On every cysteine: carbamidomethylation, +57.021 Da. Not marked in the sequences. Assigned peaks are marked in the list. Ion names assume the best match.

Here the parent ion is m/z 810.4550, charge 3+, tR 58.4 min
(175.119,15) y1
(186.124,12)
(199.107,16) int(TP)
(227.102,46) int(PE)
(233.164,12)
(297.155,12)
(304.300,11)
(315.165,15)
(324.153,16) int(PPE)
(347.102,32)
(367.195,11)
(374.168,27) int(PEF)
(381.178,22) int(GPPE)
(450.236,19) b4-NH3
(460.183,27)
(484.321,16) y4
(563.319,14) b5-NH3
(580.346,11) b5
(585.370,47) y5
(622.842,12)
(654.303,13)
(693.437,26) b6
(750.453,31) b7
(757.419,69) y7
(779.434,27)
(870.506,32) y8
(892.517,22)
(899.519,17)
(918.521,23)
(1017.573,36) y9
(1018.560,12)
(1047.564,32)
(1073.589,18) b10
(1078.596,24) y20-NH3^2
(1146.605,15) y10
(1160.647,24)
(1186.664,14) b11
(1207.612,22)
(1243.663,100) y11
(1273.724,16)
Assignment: QQPLLLGPPEIPEFLGDTPLVR, 99%
Modified residues: none | Molecular formula: C113H181N27O32 | Monoisotopic mass: 2428.3366 Da | Mass error: +2.7 ppm | Share of listed intensity explained: 64% | Bonds covered: 12 of 21 | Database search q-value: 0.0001 | Measured neutral mass: 2428.343 Da | Order taken from the database: Q1-L5, P8-E10, G16-D17, P19-V21

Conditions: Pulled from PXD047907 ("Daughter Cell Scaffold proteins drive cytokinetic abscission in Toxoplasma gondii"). The material is from Toxoplasma gondii GT1. Conditions of this sample: material: tachyzoites. The proteins underwent trypsin digestion. Acquired on Q Exactive.